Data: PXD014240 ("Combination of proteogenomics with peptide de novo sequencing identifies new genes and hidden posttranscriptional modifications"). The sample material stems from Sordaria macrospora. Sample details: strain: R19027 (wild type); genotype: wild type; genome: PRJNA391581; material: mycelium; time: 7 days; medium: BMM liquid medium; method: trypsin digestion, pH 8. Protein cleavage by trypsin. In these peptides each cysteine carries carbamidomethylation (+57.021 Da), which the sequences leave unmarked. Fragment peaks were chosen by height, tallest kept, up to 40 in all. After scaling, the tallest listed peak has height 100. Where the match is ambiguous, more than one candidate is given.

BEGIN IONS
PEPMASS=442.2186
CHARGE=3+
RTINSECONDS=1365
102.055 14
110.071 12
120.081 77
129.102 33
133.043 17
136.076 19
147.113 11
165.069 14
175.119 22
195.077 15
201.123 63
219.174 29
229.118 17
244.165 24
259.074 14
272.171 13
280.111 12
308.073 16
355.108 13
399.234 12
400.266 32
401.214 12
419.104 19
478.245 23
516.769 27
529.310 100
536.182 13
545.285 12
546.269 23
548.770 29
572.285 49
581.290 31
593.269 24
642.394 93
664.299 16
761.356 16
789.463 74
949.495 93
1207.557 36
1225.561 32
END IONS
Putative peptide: VEM(ox)CFLERPK
Assignment confidence: 99%
Mods: oxidation on M3
Chemical formula: C57H93N15O17S2
Theoretical neutral mass: 1323.6315 Da
Precursor mass error: +1.8 ppm
Explained intensity: 68%
Cleavages seen: 9 of 9
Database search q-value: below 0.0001
From protein: Tricalbin (SMACR_02980, A0A8S8ZX74)
Location: 359-368
Neutral mass: 1323.634 Da
Order taken from the database: none
Marked peaks: 147.11 (y1); 244.17 (y2); 400.27 (y3); 529.31 (y4); 642.39 (y5); 789.46 (y6); 949.50 (y7); 548.77 (y8++); 1225.56 (y9); 229.12 (b2); 536.18 (b4); 129.10 (y1-H2O); 516.77 (y8-CH4SO++); 1207.56 (y9-H2O); 201.12 (a2); 308.07 (internal M(ox)C); 399.23 (internal LER); 102.06 (immonium E); 120.08 (immonium F); 133.04 (immonium C(cam))